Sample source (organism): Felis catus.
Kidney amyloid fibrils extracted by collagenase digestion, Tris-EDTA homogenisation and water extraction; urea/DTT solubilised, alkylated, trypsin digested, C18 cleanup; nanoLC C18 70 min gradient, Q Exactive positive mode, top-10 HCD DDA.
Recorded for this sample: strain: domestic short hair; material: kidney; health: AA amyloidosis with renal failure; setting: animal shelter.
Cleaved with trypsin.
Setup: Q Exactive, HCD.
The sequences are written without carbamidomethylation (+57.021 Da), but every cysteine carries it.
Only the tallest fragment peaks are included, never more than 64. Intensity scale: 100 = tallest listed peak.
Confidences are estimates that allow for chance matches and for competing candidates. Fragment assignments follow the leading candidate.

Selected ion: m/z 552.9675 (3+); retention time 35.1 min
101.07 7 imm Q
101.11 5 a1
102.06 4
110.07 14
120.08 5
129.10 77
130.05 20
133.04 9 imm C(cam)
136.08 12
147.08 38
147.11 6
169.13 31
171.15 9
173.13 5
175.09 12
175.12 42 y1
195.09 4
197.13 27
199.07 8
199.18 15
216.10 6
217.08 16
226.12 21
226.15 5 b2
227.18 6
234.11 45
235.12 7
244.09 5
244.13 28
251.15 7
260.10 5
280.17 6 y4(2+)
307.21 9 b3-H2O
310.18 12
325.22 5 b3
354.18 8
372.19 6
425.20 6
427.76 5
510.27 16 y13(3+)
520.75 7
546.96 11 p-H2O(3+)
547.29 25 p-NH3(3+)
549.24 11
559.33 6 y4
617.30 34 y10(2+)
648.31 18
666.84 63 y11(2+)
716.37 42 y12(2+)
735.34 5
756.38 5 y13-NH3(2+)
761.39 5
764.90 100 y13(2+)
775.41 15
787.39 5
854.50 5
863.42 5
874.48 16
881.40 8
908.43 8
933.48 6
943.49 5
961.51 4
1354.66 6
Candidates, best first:
1. KPVVGQCTIDRLDR [90%]
PTMs: only the fixed ones
Calculated monoisotopic mass: 1655.8777 Da
Matched intensity: 39%
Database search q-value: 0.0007
Protein's organism: Felis catus
Measured neutral mass: 1655.881 Da
Stretches of unproven order: G5-D10, R11-D13